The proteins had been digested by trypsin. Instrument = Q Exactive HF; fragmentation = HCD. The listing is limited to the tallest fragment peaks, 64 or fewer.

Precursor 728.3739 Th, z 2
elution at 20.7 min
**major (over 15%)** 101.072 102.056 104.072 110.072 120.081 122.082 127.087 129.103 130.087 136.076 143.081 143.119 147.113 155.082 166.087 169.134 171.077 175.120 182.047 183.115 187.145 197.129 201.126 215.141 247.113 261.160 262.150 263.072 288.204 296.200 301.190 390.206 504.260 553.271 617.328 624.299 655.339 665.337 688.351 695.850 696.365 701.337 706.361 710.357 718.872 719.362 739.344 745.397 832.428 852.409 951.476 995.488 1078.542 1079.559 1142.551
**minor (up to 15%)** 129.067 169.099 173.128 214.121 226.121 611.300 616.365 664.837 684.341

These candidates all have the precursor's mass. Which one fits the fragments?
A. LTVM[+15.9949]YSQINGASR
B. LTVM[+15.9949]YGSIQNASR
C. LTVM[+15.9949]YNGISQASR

The answer is LTVM[+15.9949]YSQINGASR, option A. Matching the b and y ions to the spectrum gives 10 for A, 6 for B and 6 for C.

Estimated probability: 0.99
Marked peaks: y1 175.120; y2 262.150; y4 390.206; y5 504.260; y6 617.328; y7 745.397; y8 832.428; y9 995.488; b2 215.141; b5 624.299; b2-18 197.129; b3-18 296.200; a2 187.145; precursor-64^2+ 696.365; precursor-18^2+ 719.362; immonium Q 101.072; immonium Y 136.076